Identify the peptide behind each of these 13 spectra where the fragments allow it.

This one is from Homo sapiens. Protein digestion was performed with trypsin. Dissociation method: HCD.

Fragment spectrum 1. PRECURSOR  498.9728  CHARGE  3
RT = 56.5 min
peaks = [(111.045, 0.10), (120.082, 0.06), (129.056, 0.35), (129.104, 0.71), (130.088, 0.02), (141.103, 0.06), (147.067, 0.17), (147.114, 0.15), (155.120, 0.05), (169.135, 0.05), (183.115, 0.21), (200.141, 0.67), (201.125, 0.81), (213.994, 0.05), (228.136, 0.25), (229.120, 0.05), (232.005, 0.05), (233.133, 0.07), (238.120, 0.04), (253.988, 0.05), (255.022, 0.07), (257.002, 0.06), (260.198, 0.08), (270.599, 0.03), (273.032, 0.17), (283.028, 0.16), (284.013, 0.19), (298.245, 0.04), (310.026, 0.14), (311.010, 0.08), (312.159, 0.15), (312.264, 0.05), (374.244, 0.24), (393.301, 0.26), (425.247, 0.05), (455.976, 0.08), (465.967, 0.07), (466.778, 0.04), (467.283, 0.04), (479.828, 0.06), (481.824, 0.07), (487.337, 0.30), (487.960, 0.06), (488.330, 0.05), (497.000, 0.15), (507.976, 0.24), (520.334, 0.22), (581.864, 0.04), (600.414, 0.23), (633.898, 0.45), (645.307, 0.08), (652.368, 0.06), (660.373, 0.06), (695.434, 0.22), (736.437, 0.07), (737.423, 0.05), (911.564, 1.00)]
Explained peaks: y(1) +K (147.114), y(2) +I (260.198), y(3) +N (374.244), y(5) +II (600.414), y(8) +PDV (911.564), y(9)^2+ +K (520.334), y(11)^2+ +NL (633.898), b(2) +N[Deamidated]L (229.120), y(1)-H2O (129.104), y(1)-NH3 (130.088), a(2) (201.125), internal-PDV (312.159), internal-PDVIIN (652.368)
Sequence: N[Deamidated]LNLKPDVIINIK
How sure: 95%
Explained intensity: 45%
Source protein: Adenylate kinase 9 (AK9, Q5TCS8)
Position in protein: 136-148
Observed mass: 1493.897 Da
Order taken from the database: N1-L2, N3-L4, P6-V8

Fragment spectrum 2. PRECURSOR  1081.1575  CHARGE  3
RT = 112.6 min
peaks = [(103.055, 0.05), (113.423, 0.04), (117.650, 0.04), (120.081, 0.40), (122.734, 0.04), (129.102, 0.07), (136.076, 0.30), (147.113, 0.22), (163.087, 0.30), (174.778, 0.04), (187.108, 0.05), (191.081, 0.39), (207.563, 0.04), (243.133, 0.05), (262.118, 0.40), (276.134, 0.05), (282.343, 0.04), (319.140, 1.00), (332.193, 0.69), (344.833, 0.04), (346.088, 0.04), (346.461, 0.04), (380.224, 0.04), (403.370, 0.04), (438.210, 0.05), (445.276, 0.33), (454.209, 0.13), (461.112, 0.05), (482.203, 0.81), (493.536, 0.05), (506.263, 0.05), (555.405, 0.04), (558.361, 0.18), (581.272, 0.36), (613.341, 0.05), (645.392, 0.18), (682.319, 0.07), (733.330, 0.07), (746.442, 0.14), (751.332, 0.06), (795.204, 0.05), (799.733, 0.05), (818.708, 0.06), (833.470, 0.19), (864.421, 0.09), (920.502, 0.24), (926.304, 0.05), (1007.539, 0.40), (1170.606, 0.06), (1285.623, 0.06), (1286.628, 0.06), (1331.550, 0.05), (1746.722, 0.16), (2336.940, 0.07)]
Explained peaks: y(1) +K (147.113), y(3) +GQ (332.193), y(4) +L (445.276), y(5) +L (558.361), y(6) +S (645.392), y(7) +T (746.442), y(8) +S (833.470), y(9) +S (920.502), y(10) +S (1007.539), y(11) +Y (1170.606), y(12) +D (1285.623), b(1) +[Carbamyl]-F (191.081), b(2) +A (262.118), b(3) +G (319.140), b(4) +Y (482.203), b(5) +V (581.272), b(6) +T (682.319), y(1)-H2O (129.102), b(8)-H2O (864.421), a(1) (163.087), a(4) (454.209), internal-EL (243.133), internal-DDD (346.088), internal-DDDD (461.112), F immonium (120.081), Y immonium (136.076), y(12) 13C (1286.628)
Sequence: [Carbamyl]-FAGYVTSIAATELEDDDDDYSSSTSLLGQK
How sure: 99%
Explained intensity: 84%
Source protein: Splicing factor 3B subunit 1 (SF3B1, O75533)
Position in protein: 51-80
Observed mass: 3240.451 Da
Order taken from the database: S7-D18, G28-Q29

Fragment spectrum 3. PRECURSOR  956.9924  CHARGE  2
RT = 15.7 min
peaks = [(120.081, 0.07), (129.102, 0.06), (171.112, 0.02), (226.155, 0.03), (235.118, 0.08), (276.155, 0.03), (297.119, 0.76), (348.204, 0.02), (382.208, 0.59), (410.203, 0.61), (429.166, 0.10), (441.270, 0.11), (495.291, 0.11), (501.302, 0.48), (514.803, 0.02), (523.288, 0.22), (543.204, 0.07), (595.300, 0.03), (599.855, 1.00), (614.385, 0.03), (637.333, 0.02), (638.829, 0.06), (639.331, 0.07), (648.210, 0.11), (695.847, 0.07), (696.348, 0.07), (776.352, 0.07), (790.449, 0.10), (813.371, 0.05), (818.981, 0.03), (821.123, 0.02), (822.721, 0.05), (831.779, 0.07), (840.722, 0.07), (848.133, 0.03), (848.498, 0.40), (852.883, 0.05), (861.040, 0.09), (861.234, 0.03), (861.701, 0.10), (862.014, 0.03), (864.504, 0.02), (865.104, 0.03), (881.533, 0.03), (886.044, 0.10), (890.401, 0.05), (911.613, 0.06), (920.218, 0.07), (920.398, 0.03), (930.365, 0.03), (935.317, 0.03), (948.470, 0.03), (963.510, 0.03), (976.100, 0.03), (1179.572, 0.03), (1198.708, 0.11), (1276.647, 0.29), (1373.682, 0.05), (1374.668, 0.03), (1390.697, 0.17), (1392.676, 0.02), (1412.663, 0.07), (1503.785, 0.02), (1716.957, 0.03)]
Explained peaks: y(2) +EK (276.155), y(4) +PK (501.302), y(5) +L (614.385), y(7) +PH (848.498), y(8) +D (963.510), y(11) +PSE (1276.647), y(11)^2+ (638.829), y(12) +N (1390.697), y(12)^2+ (695.847), y(13) +I (1503.785), b(3) +[Gln->pyro-Glu]-QGQ (297.119), b(4) +I (410.203), b(5) +I (523.288), b(6) +N (637.333), b(13) (1412.663), y(1)-H2O (129.102), y(12)-NH3 (1373.682), a(4) (382.208), a(5) (495.291), prec-NH3^2+ (948.470), internal-PK (226.155), internal-PH (235.118), internal-PHL (348.204), y(11)^2+ 13C (639.331), y(12)^2+ 13C (696.348)
Sequence: [Gln->pyro-Glu]-QGQIINPSEDPHLPKEK
How sure: 99%
Explained intensity: 59%
Source protein: 2-oxoisovalerate dehydrogenase subunit alpha, mitochondrial (BCKDHA, P12694)
Position in protein: 85-101
Observed mass: 1911.970 Da
Order taken from the database: Q1-Q3, P7-E9, P11-H12, P14-K15, E16-K17

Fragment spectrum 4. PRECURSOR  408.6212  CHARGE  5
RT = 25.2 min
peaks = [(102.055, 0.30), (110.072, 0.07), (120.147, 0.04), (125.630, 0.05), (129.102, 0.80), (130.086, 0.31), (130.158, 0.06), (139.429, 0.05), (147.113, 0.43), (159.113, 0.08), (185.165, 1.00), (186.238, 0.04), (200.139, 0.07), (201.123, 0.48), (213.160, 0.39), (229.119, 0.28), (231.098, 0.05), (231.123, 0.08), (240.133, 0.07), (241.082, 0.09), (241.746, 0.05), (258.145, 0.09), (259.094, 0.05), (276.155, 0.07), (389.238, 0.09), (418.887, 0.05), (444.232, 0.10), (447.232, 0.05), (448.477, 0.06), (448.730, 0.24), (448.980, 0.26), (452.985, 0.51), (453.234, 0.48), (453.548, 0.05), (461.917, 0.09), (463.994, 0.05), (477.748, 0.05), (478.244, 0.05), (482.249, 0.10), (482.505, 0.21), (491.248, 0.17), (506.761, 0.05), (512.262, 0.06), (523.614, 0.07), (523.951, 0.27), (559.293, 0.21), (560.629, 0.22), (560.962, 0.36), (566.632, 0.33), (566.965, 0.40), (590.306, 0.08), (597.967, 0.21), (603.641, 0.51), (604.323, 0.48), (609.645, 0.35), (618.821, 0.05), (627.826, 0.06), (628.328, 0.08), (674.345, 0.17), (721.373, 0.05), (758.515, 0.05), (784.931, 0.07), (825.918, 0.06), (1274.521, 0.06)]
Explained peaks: y(1) +K (147.113), y(2) +E (276.155), y(3) +L (389.238), y(6) +NGN (674.345), y(10)^2+ (559.293), y(11)^2+ +H (627.826), y(11)^3+ (418.887), y(14)^2+ +SVK (784.931), y(14)^3+ (523.614), y(15)^3+ +E (566.632), y(16)^3+ +E (609.645), b(2) +LV (213.160), b(15)^2+ (825.918), y(1)-H2O (129.102), y(1)-NH3 (130.086), y(2)-H2O (258.145), y(11)-H2O^2+ (618.821), b(4)-H2O (453.234), a(2) (185.165), E immonium (102.055), H immonium (110.072), y(15)^3+ 13C (566.965), y(11)^2+ 13C (628.328)
Sequence: LVEESVKHSDKLNGNLEK
How sure: 99%
Explained intensity: 50%
Source protein: Kinesin-like protein KIF11 (KIF11, P52732)
Position in protein: 793-810
Observed mass: 2038.070 Da
Order taken from the database: L1-V2, S5-K7, S9-L12, N13-N15

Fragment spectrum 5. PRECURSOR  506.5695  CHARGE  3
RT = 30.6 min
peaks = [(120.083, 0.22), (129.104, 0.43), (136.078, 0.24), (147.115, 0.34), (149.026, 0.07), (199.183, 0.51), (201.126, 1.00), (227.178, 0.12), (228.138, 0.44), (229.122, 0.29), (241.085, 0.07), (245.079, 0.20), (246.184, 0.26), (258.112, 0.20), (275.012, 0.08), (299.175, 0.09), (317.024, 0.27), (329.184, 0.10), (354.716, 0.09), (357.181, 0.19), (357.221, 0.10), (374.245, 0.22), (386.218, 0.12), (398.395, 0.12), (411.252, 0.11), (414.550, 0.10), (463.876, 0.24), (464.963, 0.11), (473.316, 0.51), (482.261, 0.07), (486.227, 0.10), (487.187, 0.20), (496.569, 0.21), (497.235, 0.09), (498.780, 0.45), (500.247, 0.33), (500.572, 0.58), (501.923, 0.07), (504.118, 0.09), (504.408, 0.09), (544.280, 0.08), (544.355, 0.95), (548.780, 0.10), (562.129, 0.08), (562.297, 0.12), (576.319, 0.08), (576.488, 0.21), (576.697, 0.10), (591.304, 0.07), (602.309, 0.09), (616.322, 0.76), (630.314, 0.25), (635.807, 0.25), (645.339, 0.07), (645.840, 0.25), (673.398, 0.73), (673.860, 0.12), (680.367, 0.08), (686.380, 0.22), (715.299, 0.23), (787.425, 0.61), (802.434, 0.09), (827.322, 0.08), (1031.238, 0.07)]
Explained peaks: y(1) +K (147.115), y(2) +V (246.184), y(3) +Q (374.245), y(4) +V (473.316), y(5) +A (544.355), y(6) +E (673.398), b(2) +DI (229.122), b(3) +Q (357.181), b(4) +E (486.227), b(6) +ND (715.299), y(1)-H2O (129.104), y(3)-NH3 (357.221), y(11)-H2O^2+ (635.807), b(7)-NH3 (827.322), a(2) (201.126), a(3) (329.184), prec-H2O^3+ (500.247), prec-NH3^3+ (500.572), internal-VQ (228.138), internal-DE (245.079), internal-QE (258.112), internal-AVQ (299.175), internal-QEND (487.187)
Sequence: DIQENDEEAVQVK at M+1
How sure: 50%
Other contenders: DIQEN[Deamidated]DEEAVQVK (prob. 40%)
A deamidated peptide is hard to tell from a heavier isotope of the unmodified one.
Source protein: 26S proteasome non-ATPase regulatory subunit 11 (PSMD11, O00231)
Position in protein: 34-46
Observed mass: 1516.687 Da (M+1 peak)

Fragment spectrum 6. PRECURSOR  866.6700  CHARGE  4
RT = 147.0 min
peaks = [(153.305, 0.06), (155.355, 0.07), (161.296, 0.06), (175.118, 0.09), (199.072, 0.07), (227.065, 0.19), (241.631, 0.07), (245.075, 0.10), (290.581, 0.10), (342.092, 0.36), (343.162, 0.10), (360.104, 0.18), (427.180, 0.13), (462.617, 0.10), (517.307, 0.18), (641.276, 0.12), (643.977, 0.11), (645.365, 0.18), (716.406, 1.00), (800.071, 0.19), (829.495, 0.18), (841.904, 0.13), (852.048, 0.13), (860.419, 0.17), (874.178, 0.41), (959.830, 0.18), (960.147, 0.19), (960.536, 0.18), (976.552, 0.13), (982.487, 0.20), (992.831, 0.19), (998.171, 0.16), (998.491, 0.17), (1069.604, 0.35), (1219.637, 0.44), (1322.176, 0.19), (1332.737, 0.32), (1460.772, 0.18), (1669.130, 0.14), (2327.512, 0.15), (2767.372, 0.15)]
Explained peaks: y(1) +R (175.118), y(4) +TLQ (517.307), y(5) +Q (645.365), y(6) +A (716.406), y(7) +L (829.495), y(8) +F (976.552), y(10) +NE (1219.637), y(11) +L (1332.737), y(12) +Q (1460.772), y(23)^2+ (1322.176), y(25)^3+ +SF (959.830), b(2) +ED (245.075), b(3) +D (360.104), b(2)-H2O (227.065), b(3)-H2O (342.092), internal-DLN (343.162)
Sequence: EDDLNSFN[Deamidated]ATDLKDLSSHQLNEFLAQTLQR
How sure: 70%
Other contenders: EDDLN[Deamidated]SFNATDLKDLSSHQLNEFLAQTLQR (prob. 15%); EDDLNSFNATDLKDLSSHQ[Deamidated]LNEFLAQTLQR (prob. 5%)
The doubt is over which residue is modified.
Source protein: Leukotriene A-4 hydrolase (LTA4H, P09960)
Position in protein: 481-510
Observed mass: 3462.651 Da

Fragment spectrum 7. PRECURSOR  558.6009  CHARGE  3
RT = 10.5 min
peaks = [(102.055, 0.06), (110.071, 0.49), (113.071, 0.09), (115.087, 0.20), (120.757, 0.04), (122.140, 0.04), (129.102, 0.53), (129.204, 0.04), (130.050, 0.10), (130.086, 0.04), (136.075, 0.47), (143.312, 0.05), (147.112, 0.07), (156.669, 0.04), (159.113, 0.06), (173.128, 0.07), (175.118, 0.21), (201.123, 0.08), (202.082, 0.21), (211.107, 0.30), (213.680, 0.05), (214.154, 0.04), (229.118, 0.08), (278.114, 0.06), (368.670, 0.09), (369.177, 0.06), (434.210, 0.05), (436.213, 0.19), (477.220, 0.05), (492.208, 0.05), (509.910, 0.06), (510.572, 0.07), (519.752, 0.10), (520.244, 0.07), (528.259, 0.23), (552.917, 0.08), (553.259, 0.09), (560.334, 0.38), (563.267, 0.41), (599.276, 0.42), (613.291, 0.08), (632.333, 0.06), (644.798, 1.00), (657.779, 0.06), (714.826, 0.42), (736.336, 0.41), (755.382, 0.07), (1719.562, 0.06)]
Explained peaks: y(1) +R (175.118), y(4) +SSS (436.213), y(5) +Y (599.276), y(6) +H (736.336), y(6)^2+ (368.670), y(9)^2+ +SSK (519.752), y(10)^2+ +S (563.267), y(11)^2+ +Y (644.798), H immonium (110.071), Y immonium (136.075)
Sequence: [Carbamyl]-SVRYSSSKHYSSSR
How sure: 90%
Explained intensity: 48%
Source protein: Keratin, type I cytoskeletal 10 (KRT10, P13645)
Position in protein: 2-15
Observed mass: 1672.781 Da
Order taken from the database: S1-R3, S6-K8

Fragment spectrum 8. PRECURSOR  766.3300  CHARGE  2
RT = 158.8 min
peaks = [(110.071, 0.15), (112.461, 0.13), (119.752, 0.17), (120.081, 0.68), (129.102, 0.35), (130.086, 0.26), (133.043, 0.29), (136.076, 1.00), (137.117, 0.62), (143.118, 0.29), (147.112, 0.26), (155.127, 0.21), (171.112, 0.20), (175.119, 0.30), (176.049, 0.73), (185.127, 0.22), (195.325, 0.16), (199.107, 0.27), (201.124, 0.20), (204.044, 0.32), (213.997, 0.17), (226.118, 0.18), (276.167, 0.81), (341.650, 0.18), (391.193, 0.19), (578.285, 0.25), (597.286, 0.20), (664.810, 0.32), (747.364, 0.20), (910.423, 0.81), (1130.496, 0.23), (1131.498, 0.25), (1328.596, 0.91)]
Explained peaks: y(1) +R (175.119), y(2) +T (276.167), y(3) +D (391.193), y(6) +LNE (747.364), y(7) +Y (910.423), y(11)^2+ (664.810), b(1) +[Carbamyl]-C[Carbamidomethyl] (204.044), a(1) (176.049), internal-PT-CO (171.112), internal-PT (199.107), C(cam) immonium (133.043), Y immonium (136.076)
Sequence: [Carbamyl]-C[Carbamidomethyl]PTGYYLNEDTR
How sure: 99%
Explained intensity: 47%
Source protein: Fibrillin-1 (FBN1, P35555)
Position in protein: 1633-1644
Observed mass: 1530.645 Da
Order taken from the database: P2-Y5, L7-E9

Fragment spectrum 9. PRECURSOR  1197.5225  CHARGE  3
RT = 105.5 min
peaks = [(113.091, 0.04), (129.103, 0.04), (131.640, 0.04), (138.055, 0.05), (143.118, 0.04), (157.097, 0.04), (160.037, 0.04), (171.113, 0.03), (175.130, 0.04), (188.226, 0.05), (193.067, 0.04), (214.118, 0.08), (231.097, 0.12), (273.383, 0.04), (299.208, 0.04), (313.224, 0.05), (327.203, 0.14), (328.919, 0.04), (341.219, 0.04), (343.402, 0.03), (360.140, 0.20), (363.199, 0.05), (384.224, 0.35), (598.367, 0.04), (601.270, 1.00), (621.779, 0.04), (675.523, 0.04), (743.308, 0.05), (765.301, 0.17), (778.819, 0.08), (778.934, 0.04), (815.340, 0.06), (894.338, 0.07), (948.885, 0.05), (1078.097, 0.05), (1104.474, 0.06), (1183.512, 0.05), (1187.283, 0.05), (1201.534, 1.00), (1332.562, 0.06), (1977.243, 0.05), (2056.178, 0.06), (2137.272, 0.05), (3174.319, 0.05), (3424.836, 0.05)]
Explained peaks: y(3) +TSR (363.199), y(7) (765.301), y(8) +E (894.338), y(10) +PL (1104.474), y(11) +P (1201.534), y(11)^2+ (601.270), y(12) +M (1332.562), b(1) +[Carbamyl]-L (157.097), b(2) +G (214.118), b(3) +L (327.203), b(4) +G (384.224), y(11)-H2O (1183.512), a(1) (129.103), a(3) (299.208), internal-GL-CO (143.118), internal-GL (171.113), internal-TE (231.097), internal-GLGI (341.219), internal-TEE (360.140)
Sequence: [Carbamyl]-LGLGIDEDDPTADDTSAAVTEEMPPLEGDDDTSR
How sure: 90%
Explained intensity: 75%
Source protein: Heat shock protein HSP 90-alpha (HSP90AA1, P07900)
Position in protein: 694-727
Observed mass: 3589.546 Da
Order taken from the database: I5-E22, P25-L26, G28-D31, T32-R34

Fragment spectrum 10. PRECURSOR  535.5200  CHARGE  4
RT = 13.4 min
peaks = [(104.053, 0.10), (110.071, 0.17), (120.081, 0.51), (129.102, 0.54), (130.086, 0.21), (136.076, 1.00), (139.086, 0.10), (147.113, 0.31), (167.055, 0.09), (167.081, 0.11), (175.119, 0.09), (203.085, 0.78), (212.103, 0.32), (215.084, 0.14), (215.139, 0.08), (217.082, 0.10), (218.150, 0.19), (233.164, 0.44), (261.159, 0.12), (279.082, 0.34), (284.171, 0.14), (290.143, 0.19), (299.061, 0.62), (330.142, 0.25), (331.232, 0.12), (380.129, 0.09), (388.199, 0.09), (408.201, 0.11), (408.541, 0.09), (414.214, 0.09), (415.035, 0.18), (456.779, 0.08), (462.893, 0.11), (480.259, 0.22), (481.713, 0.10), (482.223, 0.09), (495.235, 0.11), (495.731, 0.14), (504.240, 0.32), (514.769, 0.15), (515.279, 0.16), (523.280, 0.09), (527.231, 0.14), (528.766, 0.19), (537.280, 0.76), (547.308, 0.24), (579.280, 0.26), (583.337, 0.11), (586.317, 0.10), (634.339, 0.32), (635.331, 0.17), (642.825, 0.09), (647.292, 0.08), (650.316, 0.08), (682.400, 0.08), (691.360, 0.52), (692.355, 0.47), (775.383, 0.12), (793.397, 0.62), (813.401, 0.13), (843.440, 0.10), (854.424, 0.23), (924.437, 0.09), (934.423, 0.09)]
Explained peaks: y(1) +K (147.113), y(2) +A (218.150), y(3) +L (331.232), y(5) +SE (547.308), y(6) +S (634.339), y(7) +G (691.360), y(8) +Y (854.424), b(2) +FI (261.159), b(5) +KGH (583.337), b(6) +V (682.400), b(8)^2+ +YN (480.259), b(9)^2+ +N (537.280), b(11)^2+ +PN (642.825), y(1)-H2O (129.102), y(1)-NH3 (130.086), b(9)-NH3^2+ (528.766), a(2) (233.164), internal-NP (212.103), internal-SE (217.082), H immonium (110.071), F immonium (120.081), Y immonium (136.076)
Sequence: FIKGHVYNNPNYGSSELAK at M+1
How sure: 60%
Other contenders: FIKGHVYNNPN[Deamidated]YGSSELAK (prob. 25%)
A deamidated peptide is hard to tell from a heavier isotope of the unmodified one.
Source protein: Arylacetamide deacetylase (AADAC, P22760)
Position in protein: 291-309
Observed mass: 2138.051 Da (M+1 peak)

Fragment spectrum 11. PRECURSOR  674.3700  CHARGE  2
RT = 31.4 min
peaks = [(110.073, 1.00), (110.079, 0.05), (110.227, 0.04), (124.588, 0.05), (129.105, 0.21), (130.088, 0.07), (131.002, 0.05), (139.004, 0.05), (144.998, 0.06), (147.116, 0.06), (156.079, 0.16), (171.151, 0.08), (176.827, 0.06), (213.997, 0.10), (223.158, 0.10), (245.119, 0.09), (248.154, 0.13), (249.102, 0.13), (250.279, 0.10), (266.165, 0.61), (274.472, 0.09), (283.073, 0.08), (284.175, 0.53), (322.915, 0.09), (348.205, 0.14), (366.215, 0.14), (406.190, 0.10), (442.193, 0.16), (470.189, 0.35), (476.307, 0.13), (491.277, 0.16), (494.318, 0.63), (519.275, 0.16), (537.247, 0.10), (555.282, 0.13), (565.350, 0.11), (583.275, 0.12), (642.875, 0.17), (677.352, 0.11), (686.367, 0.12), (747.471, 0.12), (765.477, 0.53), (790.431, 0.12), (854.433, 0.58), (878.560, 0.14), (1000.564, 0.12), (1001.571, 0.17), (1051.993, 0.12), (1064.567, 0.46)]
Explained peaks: y(1) +K (147.116), y(2) +H (284.175), y(4) +PI (494.318), y(5) +A (565.350), y(7) +SL (765.477), y(8) +I (878.560), b(4) (470.189), b(5) +I (583.275), b(8) +SLA (854.433), b(10) +PI (1064.567), y(1)-H2O (129.105), y(1)-NH3 (130.088), y(2)-H2O (266.165), y(4)-H2O (476.307), y(7)-H2O (747.471), b(4)-CH4SO (406.190), b(5)-CH4SO (519.275), b(8)-CH4SO (790.431), a(4) (442.193), a(5) (555.282), internal-PIH (348.205), H immonium (110.073)
Sequence: M[Oxidation]GQHISLAPIHK
How sure: 90%
Explained intensity: 70%
Source protein: CDK-activating kinase assembly factor MAT1 (MNAT1, P51948)
Position in protein: 229-240
Observed mass: 1346.725 Da
Order taken from the database: M1-H4, S6-L7, P9-I10

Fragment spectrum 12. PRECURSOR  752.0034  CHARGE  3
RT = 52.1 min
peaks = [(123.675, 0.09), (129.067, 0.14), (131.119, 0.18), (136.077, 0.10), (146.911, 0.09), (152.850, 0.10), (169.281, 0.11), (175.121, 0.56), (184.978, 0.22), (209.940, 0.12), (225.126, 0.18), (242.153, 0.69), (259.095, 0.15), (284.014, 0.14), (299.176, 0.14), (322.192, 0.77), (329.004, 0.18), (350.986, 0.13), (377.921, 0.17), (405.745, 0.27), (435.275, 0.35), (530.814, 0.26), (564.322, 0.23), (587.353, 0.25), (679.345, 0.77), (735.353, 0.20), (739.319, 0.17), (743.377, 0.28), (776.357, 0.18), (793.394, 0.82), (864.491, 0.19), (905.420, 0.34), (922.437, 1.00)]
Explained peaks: y(1) +R (175.121), y(2) +F (322.192), y(3) +L (435.275), y(4) +E (564.322), y(5) +D (679.345), y(6) +N (793.394), y(7) +E (922.437), b(2) +LQ (242.153), b(3) +G (299.176), y(7)-NH3 (905.420), b(2)-NH3 (225.126), internal-GA (129.067), internal-EE (259.095)
Sequence: LQGAEEEIN[Deamidated]DTMENDELFR
How sure: 98%
Explained intensity: 64%
Source protein: Adenylate kinase 9 (AK9, Q5TCS8)
Position in protein: 298-316
Observed mass: 2252.988 Da
Order taken from the database: L1-Q2, A4-M12

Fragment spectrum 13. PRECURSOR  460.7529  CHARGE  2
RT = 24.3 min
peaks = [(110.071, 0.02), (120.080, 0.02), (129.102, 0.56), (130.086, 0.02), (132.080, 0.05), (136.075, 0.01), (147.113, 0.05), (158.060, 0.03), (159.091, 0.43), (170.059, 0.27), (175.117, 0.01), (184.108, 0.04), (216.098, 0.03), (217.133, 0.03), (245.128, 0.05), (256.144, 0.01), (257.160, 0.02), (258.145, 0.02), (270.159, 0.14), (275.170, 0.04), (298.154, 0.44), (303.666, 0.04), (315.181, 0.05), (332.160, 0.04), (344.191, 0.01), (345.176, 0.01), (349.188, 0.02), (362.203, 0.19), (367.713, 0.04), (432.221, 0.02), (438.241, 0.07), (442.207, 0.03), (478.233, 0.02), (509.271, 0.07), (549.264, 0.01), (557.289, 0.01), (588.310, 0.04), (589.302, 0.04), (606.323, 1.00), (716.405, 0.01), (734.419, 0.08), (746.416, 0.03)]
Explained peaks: y(1) +K (147.113), y(2) +Q (275.170), y(3) +S (362.203), y(4) +F (509.271), y(5) +P (606.323), y(5)^2+ (303.666), y(6) +K (734.419), y(6)^2+ (367.713), b(2) +WK (315.181), y(1)-H2O (129.102), y(1)-NH3 (130.086), y(2)-H2O (257.160), y(2)-NH3 (258.145), y(3)-H2O (344.191), y(3)-NH3 (345.176), y(5)-H2O (588.310), y(5)-NH3 (589.302), y(6)-H2O (716.405), b(2)-NH3 (298.154), internal-SQ (216.098), internal-PF-CO (217.133), internal-PF (245.128), internal-PFS (332.160), F immonium (120.080), W immonium (159.091)
Sequence: WKPFSQK
How sure: 99%
Explained intensity: 80%
Source protein: Intermembrane lipid transfer protein VPS13C (VPS13C, Q709C8)
Position in protein: 3127-3133
Observed mass: 919.491 Da
Order taken from the database: none